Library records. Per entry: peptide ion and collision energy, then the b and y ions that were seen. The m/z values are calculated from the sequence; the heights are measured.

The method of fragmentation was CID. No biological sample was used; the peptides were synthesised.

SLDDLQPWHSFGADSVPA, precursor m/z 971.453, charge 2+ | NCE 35
* m/z:431.1772 | ab:1.0 | ion:b4
* m/z:544.2613 | ab:3.0 | ion:b5
* m/z:559.2722 | ab:2.0 | ion:y6
* m/z:672.3199 | ab:6.0 | ion:b6
* m/z:756.3675 | ab:1.0 | ion:y14^2+
* m/z:769.3727 | ab:2.0 | ion:b7
* m/z:785.3521 | ab:6.0 | ion:b14^2+
* m/z:813.8810 | ab:4.0 | ion:y15^2+
* m/z:828.8681 | ab:11.0 | ion:b15^2+
* m/z:871.3945 | ab:3.0 | ion:y16^2+
* m/z:878.4023 | ab:100.0 | ion:b16^2+
* m/z:926.9286 | ab:4.0 | ion:b17^2+
* m/z:927.9365 | ab:6.0 | ion:y17^2+
* m/z:955.4520 | ab:2.0 | ion:b8
* m/z:987.4531 | ab:1.0 | ion:y10
* m/z:1092.5109 | ab:1.0 | ion:b9
* m/z:1179.5430 | ab:1.0 | ion:b10
* m/z:1270.5851 | ab:8.0 | ion:y12
* m/z:1326.6113 | ab:3.0 | ion:b11
* m/z:1454.6699 | ab:4.0 | ion:b13
* m/z:1569.6969 | ab:1.0 | ion:b14
* m/z:1656.7289 | ab:1.0 | ion:b15
* m/z:1755.7972 | ab:43.0 | ion:b16

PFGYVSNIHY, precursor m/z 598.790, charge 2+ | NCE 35
* m/z:182.0812 | ab:2.0 | ion:y1
* m/z:245.1284 | ab:23.0 | ion:b2
* m/z:302.1499 | ab:19.0 | ion:b3
* m/z:319.1401 | ab:20.0 | ion:y2
* m/z:432.2242 | ab:4.0 | ion:y3
* m/z:465.2133 | ab:27.0 | ion:b4
* m/z:476.7298 | ab:1.0 | ion:y8^2+
* m/z:508.2534 | ab:71.0 | ion:b9^2+
* m/z:546.2671 | ab:10.0 | ion:y4
* m/z:550.2640 | ab:6.0 | ion:y9^2+
* m/z:564.2817 | ab:29.0 | ion:b5
* m/z:633.2991 | ab:54.0 | ion:y5
* m/z:651.3137 | ab:6.0 | ion:b6
* m/z:732.3675 | ab:55.0 | ion:y6
* m/z:765.3566 | ab:6.0 | ion:b7
* m/z:878.4407 | ab:22.0 | ion:b8
* m/z:895.4308 | ab:13.0 | ion:y7
* m/z:952.4523 | ab:100.0 | ion:y8
* m/z:1015.4996 | ab:3.0 | ion:b9
* m/z:1099.5208 | ab:14.0 | ion:y9

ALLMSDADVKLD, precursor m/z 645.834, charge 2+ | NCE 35
* m/z:185.1284 | ab:2.0 | ion:b2
* m/z:247.1288 | ab:18.0 | ion:y2
* m/z:298.2125 | ab:19.0 | ion:b3
* m/z:375.2238 | ab:64.0 | ion:y3
* m/z:429.2530 | ab:9.0 | ion:b4
* m/z:431.7113 | ab:2.0 | ion:y8^2+
* m/z:474.2922 | ab:11.0 | ion:y4
* m/z:497.2315 | ab:4.0 | ion:y9^2+
* m/z:516.2850 | ab:13.0 | ion:b5
* m/z:522.7733 | ab:22.0 | ion:b10^2+
* m/z:553.7736 | ab:29.0 | ion:y10^2+
* m/z:579.3154 | ab:30.0 | ion:b11^2+
* m/z:589.3192 | ab:15.0 | ion:y5
* m/z:610.3156 | ab:2.0 | ion:y11^2+
* m/z:631.3120 | ab:9.0 | ion:b6
* m/z:660.3563 | ab:12.0 | ion:y6
* m/z:702.3491 | ab:9.0 | ion:b7
* m/z:775.3832 | ab:18.0 | ion:y7
* m/z:817.3760 | ab:12.0 | ion:b8
* m/z:862.4153 | ab:53.0 | ion:y8
* m/z:916.4445 | ab:100.0 | ion:b9
* m/z:993.4557 | ab:34.0 | ion:y9
* m/z:1044.5394 | ab:64.0 | ion:b10
* m/z:1106.5398 | ab:17.0 | ion:y10
* m/z:1157.6234 | ab:5.0 | ion:b11

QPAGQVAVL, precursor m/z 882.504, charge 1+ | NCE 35
* m/z:354.1772 | ab:6.5 | ion:b4
* m/z:482.2358 | ab:4.8 | ion:b5
* m/z:581.3042 | ab:16.1 | ion:b6
* m/z:586.3559 | ab:1.6 | ion:y6
* m/z:652.3413 | ab:22.6 | ion:b7
* m/z:657.3930 | ab:3.2 | ion:y7
* m/z:751.4097 | ab:100.0 | ion:b8
* m/z:754.4457 | ab:1.6 | ion:y8

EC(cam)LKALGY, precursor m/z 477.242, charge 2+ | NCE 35
* m/z:182.0812 | ab:53.7 | ion:y1
* m/z:239.1026 | ab:100.0 | ion:y2
* m/z:290.0805 | ab:4.9 | ion:b2
* m/z:352.1867 | ab:12.2 | ion:y3
* m/z:358.1940 | ab:4.9 | ion:b6^2+
* m/z:386.7047 | ab:21.9 | ion:b7^2+
* m/z:403.1646 | ab:4.9 | ion:b3
* m/z:412.7204 | ab:7.3 | ion:y7^2+
* m/z:423.2238 | ab:31.7 | ion:y4
* m/z:551.3188 | ab:51.2 | ion:y5
* m/z:602.2966 | ab:4.9 | ion:b5
* m/z:664.4028 | ab:21.9 | ion:y6
* m/z:715.3807 | ab:7.3 | ion:b6
* m/z:772.4022 | ab:21.9 | ion:b7
* m/z:824.4335 | ab:4.9 | ion:y7

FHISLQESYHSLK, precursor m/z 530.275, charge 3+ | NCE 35
* m/z:242.6475 | ab:1.0 | ion:y4^2+
* m/z:285.1346 | ab:32.0 | ion:b2
* m/z:347.2289 | ab:5.0 | ion:y3
* m/z:363.7003 | ab:2.0 | ion:b6^2+
* m/z:367.6952 | ab:5.0 | ion:y6^2+
* m/z:398.2187 | ab:11.0 | ion:b3
* m/z:428.2216 | ab:2.0 | ion:b7^2+
* m/z:432.2165 | ab:2.0 | ion:y7^2+
* m/z:471.7376 | ab:1.0 | ion:b8^2+
* m/z:484.2878 | ab:6.0 | ion:y4
* m/z:485.2507 | ab:4.0 | ion:b4
* m/z:496.2458 | ab:2.0 | ion:y8^2+
* m/z:553.2693 | ab:5.0 | ion:b9^2+
* m/z:596.3038 | ab:18.0 | ion:y10^2+
* m/z:598.3348 | ab:6.0 | ion:b5
* m/z:621.7988 | ab:4.0 | ion:b10^2+
* m/z:647.3511 | ab:7.0 | ion:y5
* m/z:652.8459 | ab:100.0 | ion:y11^2+
* m/z:665.3148 | ab:4.0 | ion:b11^2+
* m/z:721.8568 | ab:10.0 | ion:b12^2+
* m/z:726.3933 | ab:5.0 | ion:b6
* m/z:734.3832 | ab:12.0 | ion:y6
* m/z:855.4359 | ab:3.0 | ion:b7
* m/z:863.4258 | ab:12.0 | ion:y7
* m/z:991.4843 | ab:2.0 | ion:y8

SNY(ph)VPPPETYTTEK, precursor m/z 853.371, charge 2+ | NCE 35
* m/z:445.1119 | ab:24.0 | ion:b3
* m/z:544.1803 | ab:38.0 | ion:b4
* m/z:581.7850 | ab:3.0 | ion:y10^2+
* m/z:641.3141 | ab:4.0 | ion:y5
* m/z:738.2858 | ab:2.0 | ion:b6
* m/z:742.3618 | ab:1.0 | ion:y6
* m/z:835.3386 | ab:13.0 | ion:b7
* m/z:968.4571 | ab:1.0 | ion:y8
* m/z:1065.5099 | ab:6.0 | ion:y9
* m/z:1162.5626 | ab:100.0 | ion:y10
* m/z:1261.6311 | ab:2.0 | ion:y11

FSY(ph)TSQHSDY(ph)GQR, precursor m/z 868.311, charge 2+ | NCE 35
* m/z:303.1775 | ab:7.0 | ion:y2
* m/z:360.1990 | ab:6.0 | ion:y3
* m/z:403.1475 | ab:1.0 | ion:y6^2+
* m/z:471.6769 | ab:11.0 | ion:y7^2+
* m/z:478.1374 | ab:17.0 | ion:b3
* m/z:535.7062 | ab:3.0 | ion:y8^2+
* m/z:567.2004 | ab:1.0 | ion:b9^2+
* m/z:579.1851 | ab:4.0 | ion:b4
* m/z:603.2286 | ab:67.0 | ion:y4
* m/z:629.7460 | ab:31.0 | ion:y10^2+
* m/z:666.2171 | ab:9.0 | ion:b5
* m/z:688.7153 | ab:4.0 | ion:b10^2+
* m/z:718.2556 | ab:26.0 | ion:y5
* m/z:751.2609 | ab:14.0 | ion:y11^2+
* m/z:781.2552 | ab:7.0 | ion:b12^2+
* m/z:794.2756 | ab:9.0 | ion:b6
* m/z:794.7769 | ab:55.0 | ion:y12^2+
* m/z:805.2876 | ab:100.0 | ion:y6
* m/z:931.3346 | ab:22.0 | ion:b7
* m/z:942.3466 | ab:71.0 | ion:y7
* m/z:1018.3666 | ab:6.0 | ion:b8
* m/z:1133.3936 | ab:46.0 | ion:b9
* m/z:1157.4371 | ab:20.0 | ion:y9
* m/z:1258.4849 | ab:29.0 | ion:y10
* m/z:1376.4232 | ab:14.0 | ion:b10
* m/z:1433.4447 | ab:4.0 | ion:b11
* m/z:1561.5033 | ab:10.0 | ion:b12

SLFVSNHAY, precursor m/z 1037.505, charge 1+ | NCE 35
* m/z:348.1918 | ab:2.0 | ion:b3
* m/z:390.1772 | ab:10.0 | ion:y3
* m/z:447.2602 | ab:2.0 | ion:b4
* m/z:504.2201 | ab:6.0 | ion:y4
* m/z:591.2521 | ab:14.0 | ion:y5
* m/z:648.3351 | ab:2.0 | ion:b6
* m/z:690.3206 | ab:11.0 | ion:y6
* m/z:785.3940 | ab:60.0 | ion:b7
* m/z:837.3890 | ab:16.0 | ion:y7
* m/z:856.4312 | ab:100.0 | ion:b8

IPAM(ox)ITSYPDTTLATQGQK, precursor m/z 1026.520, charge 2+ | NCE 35
* m/z:332.1928 | ab:2.0 | ion:y3
* m/z:429.2166 | ab:7.0 | ion:b4
* m/z:531.7749 | ab:1.0 | ion:y10^2+
* m/z:542.3007 | ab:6.0 | ion:b5
* m/z:643.3484 | ab:3.0 | ion:b6
* m/z:661.8329 | ab:2.0 | ion:y12^2+
* m/z:705.3490 | ab:1.0 | ion:y13^2+
* m/z:730.3804 | ab:2.0 | ion:b7
* m/z:745.4203 | ab:2.0 | ion:y7
* m/z:812.4149 | ab:2.0 | ion:y15^2+
* m/z:885.9326 | ab:2.0 | ion:y16^2+
* m/z:893.4437 | ab:19.0 | ion:b8
* m/z:921.4511 | ab:1.0 | ion:y17^2+
* m/z:969.9775 | ab:15.0 | ion:y18^2+
* m/z:990.4965 | ab:2.0 | ion:b9
* m/z:1062.5426 | ab:2.0 | ion:y10
* m/z:1159.5953 | ab:100.0 | ion:y11
* m/z:1322.6587 | ab:21.0 | ion:y12
* m/z:1409.6907 | ab:20.0 | ion:y13
* m/z:1420.7029 | ab:1.0 | ion:b13
* m/z:1491.7400 | ab:2.0 | ion:b14
* m/z:1510.7384 | ab:27.0 | ion:y14
* m/z:1592.7876 | ab:1.0 | ion:b15
* m/z:1623.8224 | ab:6.0 | ion:y15
* m/z:1720.8462 | ab:2.0 | ion:b16
* m/z:1770.8578 | ab:1.0 | ion:y16
* m/z:1841.8949 | ab:2.0 | ion:y17

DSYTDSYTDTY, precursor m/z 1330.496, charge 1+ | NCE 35
* m/z:467.1772 | ab:5.0 | ion:b4
* m/z:582.2042 | ab:6.0 | ion:b5
* m/z:662.2668 | ab:6.0 | ion:y5
* m/z:669.2362 | ab:6.0 | ion:b6
* m/z:749.2988 | ab:4.0 | ion:y6
* m/z:832.2996 | ab:34.0 | ion:b7
* m/z:864.3257 | ab:3.0 | ion:y7
* m/z:933.3472 | ab:29.0 | ion:b8
* m/z:965.3735 | ab:6.0 | ion:y8
* m/z:1048.3741 | ab:24.0 | ion:b9
* m/z:1128.4368 | ab:7.0 | ion:y9
* m/z:1149.4219 | ab:100.0 | ion:b10

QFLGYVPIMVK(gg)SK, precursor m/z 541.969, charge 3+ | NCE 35
* m/z:234.1448 | ab:5.0 | ion:y2
* m/z:276.1343 | ab:2.0 | ion:b2
* m/z:288.1792 | ab:3.0 | ion:y4^2+
* m/z:353.6995 | ab:11.0 | ion:y5^2+
* m/z:389.2183 | ab:2.0 | ion:b3
* m/z:410.2415 | ab:2.0 | ion:y6^2+
* m/z:446.2398 | ab:3.0 | ion:b4
* m/z:458.7679 | ab:100.0 | ion:y7^2+
* m/z:476.2827 | ab:17.0 | ion:y3
* m/z:508.3021 | ab:23.0 | ion:y8^2+
* m/z:575.3511 | ab:24.0 | ion:y4
* m/z:589.8337 | ab:10.0 | ion:y9^2+
* m/z:609.3031 | ab:8.0 | ion:b5
* m/z:618.3445 | ab:31.0 | ion:y10^2+
* m/z:674.8865 | ab:18.0 | ion:y11^2+
* m/z:695.8812 | ab:2.0 | ion:b11^2+
* m/z:706.3916 | ab:34.0 | ion:y5
* m/z:708.3715 | ab:25.0 | ion:b6
* m/z:739.3972 | ab:3.0 | ion:b12^2+
* m/z:748.4207 | ab:2.0 | ion:y12^2+
* m/z:805.4243 | ab:5.0 | ion:b7
* m/z:819.4757 | ab:5.0 | ion:y6
* m/z:916.5284 | ab:17.0 | ion:y7
* m/z:918.5084 | ab:8.0 | ion:b8
* m/z:1049.5488 | ab:2.0 | ion:b9

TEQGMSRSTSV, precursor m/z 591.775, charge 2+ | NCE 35
* m/z:205.1183 | ab:19.0 | ion:y2
* m/z:231.0975 | ab:24.0 | ion:b2
* m/z:306.1660 | ab:4.0 | ion:y3
* m/z:359.1561 | ab:9.0 | ion:b3
* m/z:384.1895 | ab:1.0 | ion:y7^2+
* m/z:393.1980 | ab:6.0 | ion:y4
* m/z:395.6793 | ab:4.0 | ion:b7^2+
* m/z:412.7002 | ab:2.0 | ion:y8^2+
* m/z:416.1776 | ab:8.0 | ion:b4
* m/z:439.1953 | ab:5.0 | ion:b8^2+
* m/z:476.7295 | ab:100.0 | ion:y9^2+
* m/z:489.7191 | ab:16.0 | ion:b9^2+
* m/z:533.2351 | ab:50.0 | ion:b10^2+
* m/z:541.2507 | ab:13.0 | ion:y10^2+
* m/z:547.2181 | ab:30.0 | ion:b5
* m/z:549.2991 | ab:21.0 | ion:y5
* m/z:634.2501 | ab:5.0 | ion:b6
* m/z:636.3311 | ab:36.0 | ion:y6
* m/z:767.3716 | ab:18.0 | ion:y7
* m/z:790.3512 | ab:23.0 | ion:b7
* m/z:824.3931 | ab:68.0 | ion:y8
* m/z:877.3832 | ab:14.0 | ion:b8
* m/z:952.4517 | ab:49.0 | ion:y9
* m/z:978.4309 | ab:53.0 | ion:b9
* m/z:1065.4629 | ab:2.0 | ion:b10